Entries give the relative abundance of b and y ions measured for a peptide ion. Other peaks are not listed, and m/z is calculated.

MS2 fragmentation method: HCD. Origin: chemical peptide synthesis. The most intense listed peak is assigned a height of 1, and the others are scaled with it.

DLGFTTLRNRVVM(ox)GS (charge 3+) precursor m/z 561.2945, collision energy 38
(727.383 1.000) y13++
(229.118 0.361) b2+
(686.888 0.203) b12++
(625.338 0.172) y11++
(698.872 0.129) y12++
(286.140 0.113) b3+
(106.050 0.069) y1+
(163.071 0.058) y2+
(310.107 0.050) y3+
(574.814 0.040) y10++
(788.917 0.033) b14++
(778.388 0.021) y7+
(587.820 0.020) b10++
(409.175 0.017) y4+
(524.290 0.016) y9++
(637.354 0.016) b11++
(760.406 0.011) b13++
(783.925 0.009) y14++

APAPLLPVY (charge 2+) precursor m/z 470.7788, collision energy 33
(563.355 1.000) b6+
(182.081 0.991) y1+
(450.271 0.260) b5+
(281.150 0.182) y2+
(378.202 0.143) y3+
(759.476 0.112) b8+
(240.134 0.088) b3+
(169.097 0.080) b2+
(337.187 0.066) b4+

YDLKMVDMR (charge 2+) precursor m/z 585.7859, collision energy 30
(306.159 1.000) y2+
(651.295 0.804) y5+
(175.119 0.384) y1+
(779.390 0.325) y6+
(279.098 0.282) b2+
(446.741 0.260) y7++
(520.255 0.190) y4+
(865.412 0.182) b7+
(504.254 0.122) y8++
(390.199 0.099) y6++
(392.182 0.060) b3+
(421.186 0.054) y3+
(892.474 0.048) y7+
(750.385 0.044) b6+
(1007.501 0.041) y8+

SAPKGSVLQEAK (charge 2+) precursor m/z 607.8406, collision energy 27
(528.806 1.000) y10++
(831.457 0.149) y8+
(218.150 0.059) y2+
(1056.605 0.043) y10+
(564.325 0.037) y11++
(959.552 0.031) y9+
(997.531 0.031) b10+
(480.280 0.028) y9++
(159.076 0.023) b2+
(147.113 0.022) y1+
(774.436 0.021) y7+
(1068.568 0.019) b11+
(588.335 0.019) y5+
(499.269 0.018) b10++
(347.193 0.017) y3+
(740.430 0.012) b8+
(475.251 0.011) y4+
(868.489 0.011) b9+
(687.404 0.011) y6+
(627.346 0.010) b7+
(434.748 0.009) b9++
(441.246 0.008) b5+
(256.129 0.007) b3+
(528.278 0.006) b6+
(534.788 0.004) b11++
(384.224 0.004) b4+
(370.719 0.002) b8++

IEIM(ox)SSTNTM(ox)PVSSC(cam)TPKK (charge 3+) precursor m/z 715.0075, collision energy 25
(1003.524 1.000) y9+
(243.134 0.652) b2+
(950.944 0.558) y17++
(502.266 0.509) y9++
(894.402 0.466) y16++
(807.403 0.393) y7+
(820.885 0.365) y15++
(503.253 0.215) b4+
(1015.466 0.197) y18++
(777.369 0.135) y14++
(356.218 0.109) b3+
(683.329 0.108) y12++
(575.783 0.102) y10++
(720.371 0.098) y6+
(626.307 0.093) y11++
(1140.491 0.092) b10+
(993.456 0.082) b9+
(677.317 0.064) b6+
(892.408 0.064) b8+
(372.261 0.059) y3+
(778.365 0.056) b7+
(473.308 0.039) y4+
(147.113 0.030) y1+

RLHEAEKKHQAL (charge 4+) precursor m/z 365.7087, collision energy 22
(443.578 1.000) b11+++
(132.102 0.360) y1+
(527.288 0.289) y9++
(204.129 0.245) b3++
(462.767 0.205) y8++
(407.251 0.183) b3+
(419.899 0.181) b10+++
(268.651 0.169) b4++
(377.212 0.157) b9+++
(362.727 0.131) y6++
(270.192 0.130) b2+
(368.690 0.126) b6++
(331.526 0.124) b8+++
(304.169 0.102) b5++
(203.139 0.071) y2+
(468.257 0.060) y4+
(397.547 0.055) y10+++
(331.198 0.038) y3+

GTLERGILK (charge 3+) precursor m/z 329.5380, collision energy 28
(414.769 1.000) y7++
(147.113 0.800) y1+
(358.227 0.738) y6++
(159.076 0.293) b2+
(187.144 0.279) y3++
(260.197 0.205) y2+
(586.404 0.116) y5+
(293.705 0.109) y5++
(715.446 0.109) y6+
(430.302 0.040) y4+